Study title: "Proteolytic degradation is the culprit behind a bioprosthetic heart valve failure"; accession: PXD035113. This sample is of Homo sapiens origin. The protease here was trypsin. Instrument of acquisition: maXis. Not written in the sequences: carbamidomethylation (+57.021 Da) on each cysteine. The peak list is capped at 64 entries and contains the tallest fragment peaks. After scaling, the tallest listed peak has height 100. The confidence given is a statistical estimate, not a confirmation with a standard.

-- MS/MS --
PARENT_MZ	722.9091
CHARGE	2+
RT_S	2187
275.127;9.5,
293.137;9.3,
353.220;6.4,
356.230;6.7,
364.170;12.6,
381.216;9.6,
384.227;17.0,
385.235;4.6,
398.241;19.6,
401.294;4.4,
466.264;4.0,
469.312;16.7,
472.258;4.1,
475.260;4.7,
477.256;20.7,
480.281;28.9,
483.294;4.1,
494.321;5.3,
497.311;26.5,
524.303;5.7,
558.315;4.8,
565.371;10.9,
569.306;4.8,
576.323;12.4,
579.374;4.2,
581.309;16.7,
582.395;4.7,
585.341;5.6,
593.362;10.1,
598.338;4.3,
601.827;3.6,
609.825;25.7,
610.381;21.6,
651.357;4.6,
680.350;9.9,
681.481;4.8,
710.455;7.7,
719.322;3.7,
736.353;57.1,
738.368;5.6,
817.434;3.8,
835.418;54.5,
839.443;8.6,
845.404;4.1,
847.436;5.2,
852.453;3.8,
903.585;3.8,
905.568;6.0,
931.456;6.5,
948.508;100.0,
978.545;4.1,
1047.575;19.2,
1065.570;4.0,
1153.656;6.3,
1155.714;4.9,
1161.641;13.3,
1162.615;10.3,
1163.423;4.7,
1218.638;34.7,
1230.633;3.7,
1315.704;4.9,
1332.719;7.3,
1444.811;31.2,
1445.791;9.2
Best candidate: LLGNVLVCVLAHH [0.99]
Modified residues: only the fixed ones; Formula: C65H109N19O16S; Share of listed intensity explained: 71%; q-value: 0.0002; Protein: Hemoglobin subunit beta (HBB, P68871); Taxon: Homo sapiens; Specificity: one end was not made by the enzyme
Peak labels: 275.127 [y2-H2O], 293.137 [y2], 364.170 [y3], 381.216 [b4-NH3], 398.241 [b4], 469.312 [a5], 472.258 [int VLVC], 477.256 [y4], 480.281 [b5-NH3], 497.311 [b5], 576.323 [y5], 581.309 [y10^2+], 582.395 [a6], 593.362 [b6-NH3], 609.825 [y11^2+], 610.381 [b6], 736.353 [y6], 835.418 [y7], 852.453 [b8-NH3], 948.508 [y8], 1047.575 [y9], 1161.641 [y10], 1218.638 [y11], 1444.811 [parent]